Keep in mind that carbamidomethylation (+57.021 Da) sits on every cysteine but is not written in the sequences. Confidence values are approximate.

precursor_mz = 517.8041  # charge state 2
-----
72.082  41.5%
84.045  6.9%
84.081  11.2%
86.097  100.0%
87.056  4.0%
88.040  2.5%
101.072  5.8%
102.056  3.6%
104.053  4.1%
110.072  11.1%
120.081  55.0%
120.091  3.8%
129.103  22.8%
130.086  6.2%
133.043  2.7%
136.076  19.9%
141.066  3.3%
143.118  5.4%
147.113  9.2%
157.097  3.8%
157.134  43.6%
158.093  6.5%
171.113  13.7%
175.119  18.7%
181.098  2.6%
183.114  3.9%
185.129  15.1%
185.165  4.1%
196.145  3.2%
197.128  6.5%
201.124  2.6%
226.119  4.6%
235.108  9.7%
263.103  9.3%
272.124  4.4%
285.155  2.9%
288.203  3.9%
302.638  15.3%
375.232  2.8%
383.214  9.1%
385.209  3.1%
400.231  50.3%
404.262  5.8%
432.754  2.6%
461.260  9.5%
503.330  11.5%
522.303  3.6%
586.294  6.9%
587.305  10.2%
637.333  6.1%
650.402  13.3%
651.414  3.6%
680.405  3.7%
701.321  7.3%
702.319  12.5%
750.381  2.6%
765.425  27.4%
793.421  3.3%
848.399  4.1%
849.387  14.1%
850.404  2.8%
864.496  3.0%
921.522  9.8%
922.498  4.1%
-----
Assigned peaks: 147.11 y1 | 404.26 y3 | 503.33 y4 | 650.40 y5 | 765.43 y6 | 383.21 y6 2+ | 864.50 y7 | 432.75 y7 2+ | 921.52 y8 | 461.26 y8 2+ | 171.11 b2 | 385.21 b4 | 129.10 y1-H2O | 130.09 y1-NH3 | 143.12 a2 | 157.10 int. GV | 183.11 int. VT-H2O | 201.12 int. VT | 235.11 int. DF-CO | 263.10 int. DF | 272.12 int. GVD | 72.08 V immonium | 84.08 K-NH3 immonium | 86.10 L/I immonium | 88.04 D immonium | 120.08 F immonium
Interpretation: LGVDFVTRK
Confidence: 99%
Calculated mass: 1033.5920 Da
Mass error: +1.6 ppm
Intensity explained: 55%
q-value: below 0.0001
Source protein: FABP1 (EmuJ_000550000, A0A068Y4R3)
Precursor neutral mass: 1033.594 Da

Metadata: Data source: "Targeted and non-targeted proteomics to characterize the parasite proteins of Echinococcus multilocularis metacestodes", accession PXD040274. The sample analysed here came from Echinococcus multilocularis. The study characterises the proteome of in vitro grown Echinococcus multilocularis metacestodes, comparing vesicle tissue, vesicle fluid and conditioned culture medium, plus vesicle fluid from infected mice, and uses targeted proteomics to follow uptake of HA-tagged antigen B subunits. Sample details: material: metacestode vesicle tissue; method: nanoLC C18, Q Exactive, data-dependent label-free. Protease: trypsin. Precursor fragmentation: HCD.